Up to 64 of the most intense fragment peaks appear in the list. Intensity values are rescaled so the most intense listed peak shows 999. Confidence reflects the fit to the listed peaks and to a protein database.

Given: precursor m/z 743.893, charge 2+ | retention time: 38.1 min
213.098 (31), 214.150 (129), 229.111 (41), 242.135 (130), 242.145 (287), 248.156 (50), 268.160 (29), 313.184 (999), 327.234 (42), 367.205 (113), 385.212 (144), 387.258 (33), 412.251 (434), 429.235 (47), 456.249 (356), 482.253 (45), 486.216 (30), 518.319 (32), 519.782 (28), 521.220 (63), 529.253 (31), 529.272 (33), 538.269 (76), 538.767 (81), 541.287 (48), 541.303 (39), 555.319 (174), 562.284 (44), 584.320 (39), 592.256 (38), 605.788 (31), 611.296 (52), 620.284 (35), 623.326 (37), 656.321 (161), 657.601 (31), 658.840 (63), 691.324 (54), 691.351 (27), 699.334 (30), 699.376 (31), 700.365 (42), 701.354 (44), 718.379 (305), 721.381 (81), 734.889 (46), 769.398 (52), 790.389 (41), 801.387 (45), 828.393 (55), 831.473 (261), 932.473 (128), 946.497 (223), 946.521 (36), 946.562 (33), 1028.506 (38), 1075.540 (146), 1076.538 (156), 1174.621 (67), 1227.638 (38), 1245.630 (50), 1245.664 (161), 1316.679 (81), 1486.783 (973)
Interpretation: (cam)-IAAVEDLYVAHTK
Conf.: fairly confident, 90%
Runners-up: none in contention
Modifications: carbamidomethylation on the N-terminus
Chemical formula: C67H107N17O21
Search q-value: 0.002
Measured neutral mass: 1485.771 Da
Residues the ladder does not order: T12-K13
Fragment ions:
  214.150 a2
  242.145 b2
  248.156 y2
  313.184 b3
  367.205 y3-H2O
  385.212 y3
  412.251 b4
  456.249 y4
  521.220 int EDLY
  529.272 y9-H2O++
  538.269 y9++
  538.767 y9++ 13C
  541.303 b5
  555.319 y5
  623.326 y11++
  656.321 b6
  658.840 y12++
  700.365 y6-H2O
  701.354 y6-NH3
  718.379 y6
  734.889 precursor-H2O++
  769.398 b7
  831.473 y7
  932.473 b8
  946.497 y8
  1075.540 y9
  1076.538 y9 13C
  1174.621 y10
  1227.638 y11-H2O
  1245.664 y11
  1316.679 y12
  1486.783 precursor

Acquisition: Proteolytic enzyme: trypsin.